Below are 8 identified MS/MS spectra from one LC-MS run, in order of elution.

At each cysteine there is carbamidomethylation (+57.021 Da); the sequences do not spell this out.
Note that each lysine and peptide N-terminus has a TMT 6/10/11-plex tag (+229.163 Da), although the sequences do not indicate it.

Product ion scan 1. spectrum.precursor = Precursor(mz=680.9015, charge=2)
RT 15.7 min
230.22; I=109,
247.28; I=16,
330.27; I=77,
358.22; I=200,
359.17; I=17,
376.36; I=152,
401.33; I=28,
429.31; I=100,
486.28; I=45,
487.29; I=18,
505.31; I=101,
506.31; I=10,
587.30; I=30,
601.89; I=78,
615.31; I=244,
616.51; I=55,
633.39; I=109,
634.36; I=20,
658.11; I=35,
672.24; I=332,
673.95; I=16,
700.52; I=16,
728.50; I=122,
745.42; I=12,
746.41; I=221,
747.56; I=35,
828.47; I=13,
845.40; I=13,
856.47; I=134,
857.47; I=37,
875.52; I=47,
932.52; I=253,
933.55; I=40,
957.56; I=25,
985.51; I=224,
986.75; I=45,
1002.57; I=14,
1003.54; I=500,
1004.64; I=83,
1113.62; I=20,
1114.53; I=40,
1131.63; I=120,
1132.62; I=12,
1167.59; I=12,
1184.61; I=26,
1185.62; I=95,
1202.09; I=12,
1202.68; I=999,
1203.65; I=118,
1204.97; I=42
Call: QAGELQEK
Estimated probability: 0.99
Modified residues: only the fixed ones
Precursor mass error: +8.9 ppm
Intensity explained: 62%
Precursor neutral mass: 1359.788 Da
Ion assignments:
230.22; I=109 (unknown),
247.28; I=16 (unknown),
330.27; I=77 (a1),
358.22; I=200 (b1),
359.17; I=17 (unknown),
376.36; I=152 (y1),
401.33; I=28 (a2),
429.31; I=100 (b2),
486.28; I=45 (b3),
487.29; I=18 (unknown),
505.31; I=101 (y2),
506.31; I=10 (y2+i),
587.30; I=30 (a4),
601.89; I=78 (unknown),
615.31; I=244 (b4),
616.51; I=55 (b4+i),
633.39; I=109 (y3),
634.36; I=20 (y3+i),
658.11; I=35 (unknown),
672.24; I=332 (precursor-H2O²⁺),
673.95; I=16 (unknown),
700.52; I=16 (unknown),
728.50; I=122 (b5),
745.42; I=12 (unknown),
746.41; I=221 (y4),
747.56; I=35 (y4+i),
828.47; I=13 (unknown),
845.40; I=13 (unknown),
856.47; I=134 (b6),
857.47; I=37 (unknown),
875.52; I=47 (y5),
932.52; I=253 (y6),
933.55; I=40 (y6+i),
957.56; I=25 (a7),
985.51; I=224 (b7),
986.75; I=45 (unknown),
1002.57; I=14 (unknown),
1003.54; I=500 (y7),
1004.64; I=83 (y7+i),
1113.62; I=20 (unknown),
1114.53; I=40 (unknown),
1131.63; I=120 (unknown),
1132.62; I=12 (unknown),
1167.59; I=12 (unknown),
1184.61; I=26 (unknown),
1185.62; I=95 (unknown),
1202.09; I=12 (unknown),
1202.68; I=999 (unknown),
1203.65; I=118 (unknown),
1204.97; I=42 (unknown)

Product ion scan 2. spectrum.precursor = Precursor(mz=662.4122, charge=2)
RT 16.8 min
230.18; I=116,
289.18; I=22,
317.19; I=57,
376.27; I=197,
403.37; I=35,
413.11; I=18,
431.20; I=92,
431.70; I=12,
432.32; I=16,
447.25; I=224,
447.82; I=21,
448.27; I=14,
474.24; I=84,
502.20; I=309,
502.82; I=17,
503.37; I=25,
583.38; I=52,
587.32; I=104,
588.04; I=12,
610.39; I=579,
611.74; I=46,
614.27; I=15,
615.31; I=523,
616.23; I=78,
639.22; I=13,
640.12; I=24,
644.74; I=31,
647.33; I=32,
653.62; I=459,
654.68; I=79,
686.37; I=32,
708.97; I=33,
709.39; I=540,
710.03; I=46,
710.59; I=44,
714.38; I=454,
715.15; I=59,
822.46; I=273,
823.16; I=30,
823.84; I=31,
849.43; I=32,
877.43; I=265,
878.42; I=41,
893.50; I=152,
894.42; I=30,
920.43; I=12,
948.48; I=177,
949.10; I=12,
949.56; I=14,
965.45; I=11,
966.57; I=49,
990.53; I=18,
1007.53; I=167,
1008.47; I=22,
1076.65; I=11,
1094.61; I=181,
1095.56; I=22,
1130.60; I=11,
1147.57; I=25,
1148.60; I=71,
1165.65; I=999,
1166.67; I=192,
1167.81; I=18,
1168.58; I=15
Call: SNAIVYAK
Estimated probability: 0.99
Modified residues: only the fixed ones
Precursor mass error: +10.2 ppm
Intensity explained: 66%
Precursor neutral mass: 1322.810 Da
Ion assignments:
230.18; I=116 (unknown),
289.18; I=22 (a1),
317.19; I=57 (b1),
376.27; I=197 (y1),
403.37; I=35 (unknown),
413.11; I=18 (unknown),
431.20; I=92 (b2),
431.70; I=12 (unknown),
432.32; I=16 (unknown),
447.25; I=224 (y2),
447.82; I=21 (unknown),
448.27; I=14 (unknown),
474.24; I=84 (a3),
502.20; I=309 (b3),
502.82; I=17 (unknown),
503.37; I=25 (unknown),
583.38; I=52 (unknown),
587.32; I=104 (a4),
588.04; I=12 (unknown),
610.39; I=579 (y3),
611.74; I=46 (unknown),
614.27; I=15 (unknown),
615.31; I=523 (b4),
616.23; I=78 (b4+i),
639.22; I=13 (unknown),
640.12; I=24 (unknown),
644.74; I=31 (unknown),
647.33; I=32 (unknown),
653.62; I=459 (precursor-H2O²⁺),
654.68; I=79 (unknown),
686.37; I=32 (a5),
708.97; I=33 (unknown),
709.39; I=540 (y4),
710.03; I=46 (unknown),
710.59; I=44 (unknown),
714.38; I=454 (b5),
715.15; I=59 (unknown),
822.46; I=273 (y5),
823.16; I=30 (unknown),
823.84; I=31 (unknown),
849.43; I=32 (a6),
877.43; I=265 (b6),
878.42; I=41 (b6+i),
893.50; I=152 (y6),
894.42; I=30 (y6+i),
920.43; I=12 (unknown),
948.48; I=177 (b7),
949.10; I=12 (unknown),
949.56; I=14 (unknown),
965.45; I=11 (unknown),
966.57; I=49 (unknown),
990.53; I=18 (unknown),
1007.53; I=167 (y7),
1008.47; I=22 (y7+i),
1076.65; I=11 (unknown),
1094.61; I=181 (unknown),
1095.56; I=22 (unknown),
1130.60; I=11 (unknown),
1147.57; I=25 (unknown),
1148.60; I=71 (unknown),
1165.65; I=999 (unknown),
1166.67; I=192 (unknown),
1167.81; I=18 (unknown),
1168.58; I=15 (unknown)

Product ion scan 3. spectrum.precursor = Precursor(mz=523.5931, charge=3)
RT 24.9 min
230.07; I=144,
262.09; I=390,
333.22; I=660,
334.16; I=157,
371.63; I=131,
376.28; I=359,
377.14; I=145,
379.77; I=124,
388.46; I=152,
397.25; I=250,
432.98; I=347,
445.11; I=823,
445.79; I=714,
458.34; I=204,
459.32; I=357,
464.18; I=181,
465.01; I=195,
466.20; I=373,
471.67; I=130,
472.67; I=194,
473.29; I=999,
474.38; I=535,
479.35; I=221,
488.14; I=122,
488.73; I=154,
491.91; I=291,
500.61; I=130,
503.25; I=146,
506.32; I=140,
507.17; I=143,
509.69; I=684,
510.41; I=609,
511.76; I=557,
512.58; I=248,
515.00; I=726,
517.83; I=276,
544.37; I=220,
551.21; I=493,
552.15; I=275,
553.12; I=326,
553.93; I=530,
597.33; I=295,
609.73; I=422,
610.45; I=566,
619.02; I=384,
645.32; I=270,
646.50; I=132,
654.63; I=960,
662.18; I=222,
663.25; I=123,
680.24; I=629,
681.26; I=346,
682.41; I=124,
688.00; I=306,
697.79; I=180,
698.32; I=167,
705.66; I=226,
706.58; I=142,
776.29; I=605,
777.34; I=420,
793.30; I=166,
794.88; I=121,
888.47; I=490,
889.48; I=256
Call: QAESMLESMASR
Estimated probability: 0.99
Modified residues: only the fixed ones
Precursor mass error: +2.4 ppm
Intensity explained: 40%
Precursor neutral mass: 1567.757 Da
Ion assignments:
230.07; I=144 (unknown),
262.09; I=390 (y2),
333.22; I=660 (y3),
334.16; I=157 (unknown),
371.63; I=131 (unknown),
376.28; I=359 (unknown),
377.14; I=145 (unknown),
379.77; I=124 (unknown),
388.46; I=152 (unknown),
397.25; I=250 (y7²⁺),
432.98; I=347 (unknown),
445.11; I=823 (b6²⁺),
445.79; I=714 (unknown),
458.34; I=204 (unknown),
459.32; I=357 (unknown),
464.18; I=181 (y4),
465.01; I=195 (unknown),
466.20; I=373 (unknown),
471.67; I=130 (unknown),
472.67; I=194 (unknown),
473.29; I=999 (unknown),
474.38; I=535 (unknown),
479.35; I=221 (unknown),
488.14; I=122 (unknown),
488.73; I=154 (unknown),
491.91; I=291 (unknown),
500.61; I=130 (unknown),
503.25; I=146 (unknown),
506.32; I=140 (y9²⁺),
507.17; I=143 (unknown),
509.69; I=684 (b7²⁺),
510.41; I=609 (unknown),
511.76; I=557 (unknown),
512.58; I=248 (unknown),
515.00; I=726 (unknown),
517.83; I=276 (precursor-H2O³⁺),
544.37; I=220 (b8-H2O²⁺),
551.21; I=493 (y5),
552.15; I=275 (unknown),
553.12; I=326 (b8²⁺),
553.93; I=530 (unknown),
597.33; I=295 (unknown),
609.73; I=422 (b9-H2O²⁺),
610.45; I=566 (unknown),
619.02; I=384 (b9²⁺),
645.32; I=270 (b4),
646.50; I=132 (b4+i),
654.63; I=960 (b10²⁺),
662.18; I=222 (unknown),
663.25; I=123 (unknown),
680.24; I=629 (y6),
681.26; I=346 (y6+i),
682.41; I=124 (unknown),
688.00; I=306 (unknown),
697.79; I=180 (b11²⁺),
698.32; I=167 (unknown),
705.66; I=226 (unknown),
706.58; I=142 (unknown),
776.29; I=605 (b5),
777.34; I=420 (unknown),
793.30; I=166 (y7),
794.88; I=121 (unknown),
888.47; I=490 (unknown),
889.48; I=256 (unknown)

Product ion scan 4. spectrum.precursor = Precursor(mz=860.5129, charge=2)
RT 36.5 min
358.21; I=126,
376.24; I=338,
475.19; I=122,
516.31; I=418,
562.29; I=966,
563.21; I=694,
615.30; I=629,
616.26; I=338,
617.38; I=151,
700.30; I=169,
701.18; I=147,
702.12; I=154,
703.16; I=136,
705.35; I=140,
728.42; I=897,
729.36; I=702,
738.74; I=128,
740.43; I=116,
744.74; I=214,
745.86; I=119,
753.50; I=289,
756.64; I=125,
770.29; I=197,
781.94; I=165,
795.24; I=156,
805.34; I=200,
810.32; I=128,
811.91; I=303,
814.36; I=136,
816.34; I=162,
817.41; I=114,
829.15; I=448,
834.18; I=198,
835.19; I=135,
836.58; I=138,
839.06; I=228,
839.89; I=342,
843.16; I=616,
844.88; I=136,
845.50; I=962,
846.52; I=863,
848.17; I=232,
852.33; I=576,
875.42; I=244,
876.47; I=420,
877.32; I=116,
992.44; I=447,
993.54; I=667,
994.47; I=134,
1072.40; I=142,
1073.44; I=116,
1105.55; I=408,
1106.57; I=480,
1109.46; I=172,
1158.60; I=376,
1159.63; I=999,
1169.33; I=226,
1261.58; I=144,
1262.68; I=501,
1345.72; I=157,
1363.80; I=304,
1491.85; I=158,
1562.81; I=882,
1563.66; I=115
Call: QTGVIFPADSVK
Estimated probability: 0.99
Modified residues: only the fixed ones
Precursor mass error: +8.1 ppm
Intensity explained: 32%
Precursor neutral mass: 1719.011 Da
Ion assignments:
358.21; I=126 (b1),
376.24; I=338 (y1),
475.19; I=122 (y2),
516.31; I=418 (b3),
562.29; I=966 (y3),
563.21; I=694 (unknown),
615.30; I=629 (b4),
616.26; I=338 (b4+i),
617.38; I=151 (unknown),
700.30; I=169 (unknown),
701.18; I=147 (unknown),
702.12; I=154 (unknown),
703.16; I=136 (unknown),
705.35; I=140 (unknown),
728.42; I=897 (b5),
729.36; I=702 (unknown),
738.74; I=128 (unknown),
740.43; I=116 (unknown),
744.74; I=214 (unknown),
745.86; I=119 (unknown),
753.50; I=289 (unknown),
756.64; I=125 (unknown),
770.29; I=197 (unknown),
781.94; I=165 (unknown),
795.24; I=156 (unknown),
805.34; I=200 (unknown),
810.32; I=128 (unknown),
811.91; I=303 (unknown),
814.36; I=136 (unknown),
816.34; I=162 (unknown),
817.41; I=114 (unknown),
829.15; I=448 (unknown),
834.18; I=198 (unknown),
835.19; I=135 (unknown),
836.58; I=138 (unknown),
839.06; I=228 (unknown),
839.89; I=342 (unknown),
843.16; I=616 (unknown),
844.88; I=136 (unknown),
845.50; I=962 (y6),
846.52; I=863 (unknown),
848.17; I=232 (unknown),
852.33; I=576 (unknown),
875.42; I=244 (b6),
876.47; I=420 (unknown),
877.32; I=116 (unknown),
992.44; I=447 (y7),
993.54; I=667 (unknown),
994.47; I=134 (unknown),
1072.40; I=142 (unknown),
1073.44; I=116 (unknown),
1105.55; I=408 (y8),
1106.57; I=480 (unknown),
1109.46; I=172 (unknown),
1158.60; I=376 (b9),
1159.63; I=999 (unknown),
1169.33; I=226 (unknown),
1261.58; I=144 (y10),
1262.68; I=501 (unknown),
1345.72; I=157 (y11-NH3),
1363.80; I=304 (unknown),
1491.85; I=158 (unknown),
1562.81; I=882 (unknown),
1563.66; I=115 (unknown)

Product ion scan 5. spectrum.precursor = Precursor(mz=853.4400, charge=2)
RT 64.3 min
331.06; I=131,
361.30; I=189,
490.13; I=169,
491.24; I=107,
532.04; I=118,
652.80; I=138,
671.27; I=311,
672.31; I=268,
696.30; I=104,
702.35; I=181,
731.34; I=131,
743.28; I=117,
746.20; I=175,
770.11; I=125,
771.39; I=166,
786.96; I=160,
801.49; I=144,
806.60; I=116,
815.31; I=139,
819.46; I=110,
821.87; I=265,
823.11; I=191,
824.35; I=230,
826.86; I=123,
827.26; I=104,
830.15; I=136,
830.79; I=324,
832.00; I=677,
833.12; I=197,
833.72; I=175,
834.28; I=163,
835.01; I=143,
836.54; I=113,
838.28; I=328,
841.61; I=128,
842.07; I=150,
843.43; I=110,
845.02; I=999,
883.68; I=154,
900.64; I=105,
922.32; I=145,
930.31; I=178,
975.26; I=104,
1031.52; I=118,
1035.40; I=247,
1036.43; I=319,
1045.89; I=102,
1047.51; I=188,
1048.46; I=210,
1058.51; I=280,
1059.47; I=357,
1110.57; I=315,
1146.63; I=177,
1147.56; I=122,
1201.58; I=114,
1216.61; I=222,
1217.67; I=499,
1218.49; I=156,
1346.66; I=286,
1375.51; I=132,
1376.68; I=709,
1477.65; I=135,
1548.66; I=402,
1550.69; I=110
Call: TPQDVIFADEWR
Estimated probability: 0.95
Modified residues: only the fixed ones
Precursor mass error: -1.2 ppm
Intensity explained: 9%
Precursor neutral mass: 1704.865 Da
Ion assignments:
331.06; I=131 (b1),
361.30; I=189 (unknown),
490.13; I=169 (y3),
491.24; I=107 (unknown),
532.04; I=118 (unknown),
652.80; I=138 (unknown),
671.27; I=311 (b4),
672.31; I=268 (unknown),
696.30; I=104 (unknown),
702.35; I=181 (unknown),
731.34; I=131 (unknown),
743.28; I=117 (unknown),
746.20; I=175 (unknown),
770.11; I=125 (unknown),
771.39; I=166 (unknown),
786.96; I=160 (unknown),
801.49; I=144 (unknown),
806.60; I=116 (unknown),
815.31; I=139 (unknown),
819.46; I=110 (unknown),
821.87; I=265 (unknown),
823.11; I=191 (unknown),
824.35; I=230 (unknown),
826.86; I=123 (unknown),
827.26; I=104 (unknown),
830.15; I=136 (unknown),
830.79; I=324 (unknown),
832.00; I=677 (unknown),
833.12; I=197 (unknown),
833.72; I=175 (unknown),
834.28; I=163 (unknown),
835.01; I=143 (unknown),
836.54; I=113 (unknown),
838.28; I=328 (unknown),
841.61; I=128 (unknown),
842.07; I=150 (unknown),
843.43; I=110 (unknown),
845.02; I=999 (unknown),
883.68; I=154 (unknown),
900.64; I=105 (unknown),
922.32; I=145 (unknown),
930.31; I=178 (unknown),
975.26; I=104 (unknown),
1031.52; I=118 (unknown),
1035.40; I=247 (y8),
1036.43; I=319 (unknown),
1045.89; I=102 (unknown),
1047.51; I=188 (unknown),
1048.46; I=210 (unknown),
1058.51; I=280 (unknown),
1059.47; I=357 (unknown),
1110.57; I=315 (unknown),
1146.63; I=177 (unknown),
1147.56; I=122 (unknown),
1201.58; I=114 (unknown),
1216.61; I=222 (b9),
1217.67; I=499 (unknown),
1218.49; I=156 (unknown),
1346.66; I=286 (unknown),
1375.51; I=132 (y11),
1376.68; I=709 (unknown),
1477.65; I=135 (unknown),
1548.66; I=402 (unknown),
1550.69; I=110 (unknown)

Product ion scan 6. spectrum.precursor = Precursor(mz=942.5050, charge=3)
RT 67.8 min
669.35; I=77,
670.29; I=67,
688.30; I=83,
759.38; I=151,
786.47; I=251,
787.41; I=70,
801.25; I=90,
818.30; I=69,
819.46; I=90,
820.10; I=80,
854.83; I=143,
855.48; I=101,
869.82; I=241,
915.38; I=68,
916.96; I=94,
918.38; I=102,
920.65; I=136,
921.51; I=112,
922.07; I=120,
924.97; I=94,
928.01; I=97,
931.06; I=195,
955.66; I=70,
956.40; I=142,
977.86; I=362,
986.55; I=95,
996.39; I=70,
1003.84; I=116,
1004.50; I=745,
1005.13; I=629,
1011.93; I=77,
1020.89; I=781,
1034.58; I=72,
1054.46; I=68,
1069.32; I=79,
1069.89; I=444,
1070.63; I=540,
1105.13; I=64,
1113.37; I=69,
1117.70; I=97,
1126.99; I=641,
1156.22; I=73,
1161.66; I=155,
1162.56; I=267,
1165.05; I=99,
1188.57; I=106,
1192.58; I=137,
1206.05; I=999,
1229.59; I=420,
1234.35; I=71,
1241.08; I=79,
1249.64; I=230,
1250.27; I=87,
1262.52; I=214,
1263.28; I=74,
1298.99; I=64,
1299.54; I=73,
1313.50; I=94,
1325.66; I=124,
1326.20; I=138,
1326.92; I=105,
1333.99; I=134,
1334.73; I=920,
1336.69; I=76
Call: VNTIEERPGGAANVAMNIASLGANAR
Estimated probability: 0.90
Modified residues: only the fixed ones
Precursor mass error: +4.1 ppm
Intensity explained: 28%
Precursor neutral mass: 2824.493 Da
Ion assignments:
669.35; I=77 (unknown),
670.29; I=67 (unknown),
688.30; I=83 (y7),
759.38; I=151 (y8),
786.47; I=251 (b5),
787.41; I=70 (b5+i),
801.25; I=90 (y17²⁺),
818.30; I=69 (unknown),
819.46; I=90 (b14²⁺),
820.10; I=80 (unknown),
854.83; I=143 (b15²⁺),
855.48; I=101 (unknown),
869.82; I=241 (unknown),
915.38; I=68 (b6),
916.96; I=94 (unknown),
918.38; I=102 (unknown),
920.65; I=136 (b16²⁺),
921.51; I=112 (unknown),
922.07; I=120 (unknown),
924.97; I=94 (unknown),
928.01; I=97 (unknown),
931.06; I=195 (unknown),
955.66; I=70 (unknown),
956.40; I=142 (y20²⁺),
977.86; I=362 (b17²⁺),
986.55; I=95 (y10),
996.39; I=70 (unknown),
1003.84; I=116 (unknown),
1004.50; I=745 (unknown),
1005.13; I=629 (unknown),
1011.93; I=77 (unknown),
1020.89; I=781 (y21²⁺),
1034.58; I=72 (unknown),
1054.46; I=68 (unknown),
1069.32; I=79 (unknown),
1069.89; I=444 (b19²⁺),
1070.63; I=540 (unknown),
1105.13; I=64 (unknown),
1113.37; I=69 (b20²⁺),
1117.70; I=97 (y11),
1126.99; I=641 (unknown),
1156.22; I=73 (unknown),
1161.66; I=155 (unknown),
1162.56; I=267 (unknown),
1165.05; I=99 (unknown),
1188.57; I=106 (y12),
1192.58; I=137 (y24²⁺),
1206.05; I=999 (unknown),
1229.59; I=420 (unknown),
1234.35; I=71 (unknown),
1241.08; I=79 (unknown),
1249.64; I=230 (unknown),
1250.27; I=87 (unknown),
1262.52; I=214 (unknown),
1263.28; I=74 (unknown),
1298.99; I=64 (unknown),
1299.54; I=73 (unknown),
1313.50; I=94 (unknown),
1325.66; I=124 (unknown),
1326.20; I=138 (b25²⁺),
1326.92; I=105 (unknown),
1333.99; I=134 (unknown),
1334.73; I=920 (unknown),
1336.69; I=76 (b11-NH3)

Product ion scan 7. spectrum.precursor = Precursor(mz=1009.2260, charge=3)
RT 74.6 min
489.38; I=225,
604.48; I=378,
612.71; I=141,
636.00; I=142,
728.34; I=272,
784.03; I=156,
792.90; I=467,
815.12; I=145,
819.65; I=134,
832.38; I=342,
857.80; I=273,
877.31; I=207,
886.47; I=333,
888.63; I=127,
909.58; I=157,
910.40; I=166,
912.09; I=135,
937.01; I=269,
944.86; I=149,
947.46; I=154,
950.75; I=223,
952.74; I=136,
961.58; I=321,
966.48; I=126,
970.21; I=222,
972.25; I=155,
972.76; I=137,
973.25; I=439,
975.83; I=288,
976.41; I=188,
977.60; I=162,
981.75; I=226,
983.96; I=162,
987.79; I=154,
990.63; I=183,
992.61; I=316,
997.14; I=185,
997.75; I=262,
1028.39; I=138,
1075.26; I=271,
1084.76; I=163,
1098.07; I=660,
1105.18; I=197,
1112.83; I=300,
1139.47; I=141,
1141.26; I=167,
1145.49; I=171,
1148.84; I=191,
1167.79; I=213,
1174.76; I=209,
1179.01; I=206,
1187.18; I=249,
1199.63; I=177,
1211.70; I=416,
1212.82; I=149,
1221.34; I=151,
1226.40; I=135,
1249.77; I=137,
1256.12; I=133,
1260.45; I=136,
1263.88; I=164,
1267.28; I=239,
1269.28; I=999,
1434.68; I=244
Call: KVLESAIANAEHNDGADIDDLK
Estimated probability: 0.90
Modified residues: only the fixed ones
Precursor mass error: +7.4 ppm
Intensity explained: 30%
Precursor neutral mass: 3024.656 Da
Ion assignments:
489.38; I=225 (y2),
604.48; I=378 (y3),
612.71; I=141 (unknown),
636.00; I=142 (b8²⁺),
728.34; I=272 (unknown),
784.03; I=156 (b11-H2O²⁺),
792.90; I=467 (b11²⁺),
815.12; I=145 (unknown),
819.65; I=134 (unknown),
832.38; I=342 (y5),
857.80; I=273 (unknown),
877.31; I=207 (unknown),
886.47; I=333 (unknown),
888.63; I=127 (unknown),
909.58; I=157 (unknown),
910.40; I=166 (unknown),
912.09; I=135 (unknown),
937.01; I=269 (unknown),
944.86; I=149 (unknown),
947.46; I=154 (y6),
950.75; I=223 (unknown),
952.74; I=136 (unknown),
961.58; I=321 (y16-H2O²⁺),
966.48; I=126 (unknown),
970.21; I=222 (unknown),
972.25; I=155 (unknown),
972.76; I=137 (unknown),
973.25; I=439 (unknown),
975.83; I=288 (unknown),
976.41; I=188 (unknown),
977.60; I=162 (unknown),
981.75; I=226 (unknown),
983.96; I=162 (unknown),
987.79; I=154 (unknown),
990.63; I=183 (unknown),
992.61; I=316 (unknown),
997.14; I=185 (unknown),
997.75; I=262 (unknown),
1028.39; I=138 (unknown),
1075.26; I=271 (unknown),
1084.76; I=163 (unknown),
1098.07; I=660 (b17²⁺),
1105.18; I=197 (unknown),
1112.83; I=300 (unknown),
1139.47; I=141 (unknown),
1141.26; I=167 (unknown),
1145.49; I=171 (unknown),
1148.84; I=191 (unknown),
1167.79; I=213 (unknown),
1174.76; I=209 (unknown),
1179.01; I=206 (unknown),
1187.18; I=249 (unknown),
1199.63; I=177 (b7),
1211.70; I=416 (b19²⁺),
1212.82; I=149 (unknown),
1221.34; I=151 (unknown),
1226.40; I=135 (unknown),
1249.77; I=137 (unknown),
1256.12; I=133 (unknown),
1260.45; I=136 (unknown),
1263.88; I=164 (unknown),
1267.28; I=239 (unknown),
1269.28; I=999 (b20²⁺),
1434.68; I=244 (unknown)

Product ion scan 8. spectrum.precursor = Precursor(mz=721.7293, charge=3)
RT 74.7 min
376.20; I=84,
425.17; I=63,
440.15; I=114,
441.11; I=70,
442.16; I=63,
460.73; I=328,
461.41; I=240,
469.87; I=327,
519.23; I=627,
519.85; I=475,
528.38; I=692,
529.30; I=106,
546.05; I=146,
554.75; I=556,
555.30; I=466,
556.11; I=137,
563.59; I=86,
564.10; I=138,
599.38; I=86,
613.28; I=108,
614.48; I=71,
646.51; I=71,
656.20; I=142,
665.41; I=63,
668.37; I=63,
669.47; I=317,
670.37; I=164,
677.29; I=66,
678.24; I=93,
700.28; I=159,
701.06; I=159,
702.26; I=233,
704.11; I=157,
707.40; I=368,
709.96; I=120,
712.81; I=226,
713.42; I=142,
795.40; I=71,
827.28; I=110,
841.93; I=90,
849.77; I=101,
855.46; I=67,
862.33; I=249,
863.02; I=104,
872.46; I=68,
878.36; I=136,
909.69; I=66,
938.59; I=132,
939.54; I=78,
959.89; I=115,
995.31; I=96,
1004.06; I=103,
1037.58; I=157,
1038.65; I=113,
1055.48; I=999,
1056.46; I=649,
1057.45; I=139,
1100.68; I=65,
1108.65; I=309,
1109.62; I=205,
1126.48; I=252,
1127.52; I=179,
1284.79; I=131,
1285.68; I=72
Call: LIAAAPTAVAPEESGFYAR
Estimated probability: 0.90
Modified residues: only the fixed ones
Precursor mass error: +4.0 ppm
Intensity explained: 52%
Precursor neutral mass: 2162.166 Da
Ion assignments:
376.20; I=84 (unknown),
425.17; I=63 (unknown),
440.15; I=114 (unknown),
441.11; I=70 (unknown),
442.16; I=63 (unknown),
460.73; I=328 (unknown),
461.41; I=240 (unknown),
469.87; I=327 (b8²⁺),
519.23; I=627 (b9²⁺),
519.85; I=475 (unknown),
528.38; I=692 (y9²⁺),
529.30; I=106 (unknown),
546.05; I=146 (b10-H2O²⁺),
554.75; I=556 (b10²⁺),
555.30; I=466 (unknown),
556.11; I=137 (unknown),
563.59; I=86 (y10²⁺),
564.10; I=138 (unknown),
599.38; I=86 (unknown),
613.28; I=108 (y5),
614.48; I=71 (unknown),
646.51; I=71 (unknown),
656.20; I=142 (unknown),
665.41; I=63 (unknown),
668.37; I=63 (b12²⁺),
669.47; I=317 (b5),
670.37; I=164 (b5+i),
677.29; I=66 (unknown),
678.24; I=93 (unknown),
700.28; I=159 (y6),
701.06; I=159 (unknown),
702.26; I=233 (unknown),
704.11; I=157 (unknown),
707.40; I=368 (unknown),
709.96; I=120 (unknown),
712.81; I=226 (unknown),
713.42; I=142 (unknown),
795.40; I=71 (b15-H2O²⁺),
827.28; I=110 (unknown),
841.93; I=90 (unknown),
849.77; I=101 (unknown),
855.46; I=67 (unknown),
862.33; I=249 (unknown),
863.02; I=104 (unknown),
872.46; I=68 (unknown),
878.36; I=136 (unknown),
909.69; I=66 (unknown),
938.59; I=132 (b8),
939.54; I=78 (b8+i),
959.89; I=115 (unknown),
995.31; I=96 (b18²⁺),
1004.06; I=103 (unknown),
1037.58; I=157 (b9),
1038.65; I=113 (b9+i),
1055.48; I=999 (y9),
1056.46; I=649 (y9+i),
1057.45; I=139 (unknown),
1100.68; I=65 (unknown),
1108.65; I=309 (b10),
1109.62; I=205 (b10+i),
1126.48; I=252 (y10),
1127.52; I=179 (y10+i),
1284.79; I=131 (unknown),
1285.68; I=72 (unknown)

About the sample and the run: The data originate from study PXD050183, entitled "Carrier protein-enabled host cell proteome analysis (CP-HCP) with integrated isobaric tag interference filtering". Origin (species): Escherichia coli. The sample: strain: DH5-alpha; material: cell lysate digest; medium: LB broth. Digested with trypsin. MS instrument: Orbitrap Fusion | fragmentation: CID. Fragments were measured at unit resolution, so match them within 0.5 m/z.